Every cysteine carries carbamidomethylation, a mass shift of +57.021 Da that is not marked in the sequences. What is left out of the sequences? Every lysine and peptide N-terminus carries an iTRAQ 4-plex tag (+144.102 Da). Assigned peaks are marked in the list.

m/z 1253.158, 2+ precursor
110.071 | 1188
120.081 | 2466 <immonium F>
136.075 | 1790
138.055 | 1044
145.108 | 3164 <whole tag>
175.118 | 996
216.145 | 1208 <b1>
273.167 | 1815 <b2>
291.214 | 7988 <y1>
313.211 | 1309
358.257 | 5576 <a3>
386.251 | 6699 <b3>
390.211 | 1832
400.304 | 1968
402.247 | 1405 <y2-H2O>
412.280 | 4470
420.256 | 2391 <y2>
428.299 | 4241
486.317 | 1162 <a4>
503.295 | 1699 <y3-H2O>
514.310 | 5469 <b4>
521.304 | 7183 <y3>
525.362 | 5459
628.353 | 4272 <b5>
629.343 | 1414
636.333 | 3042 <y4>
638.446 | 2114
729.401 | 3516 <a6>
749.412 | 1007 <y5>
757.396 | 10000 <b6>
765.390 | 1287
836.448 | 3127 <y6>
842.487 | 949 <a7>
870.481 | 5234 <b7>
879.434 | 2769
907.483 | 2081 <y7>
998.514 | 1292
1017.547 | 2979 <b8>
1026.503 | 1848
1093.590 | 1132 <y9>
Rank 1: AGLQNELFFTFSVASIDTEK
Reliability: confident
Modified residues: only the fixed ones
Explained intensity: 71%
Bonds covered: 16 of 19
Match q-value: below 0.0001
Source protein: Zona pellucida-binding protein 1 (Zpbp, Q62522)
Residues: 223-242
Species: Mus musculus
Precursor neutral mass: 2504.301 Da
Order not shown by the fragments: F9-F11, S12-V13

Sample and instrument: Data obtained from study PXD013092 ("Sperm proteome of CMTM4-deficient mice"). Source species: Mus musculus. The sample: material: sperm; itraq mix: Cmtm4 knockout and wild type. For digestion, trypsin was used. Instrument = Q Exactive.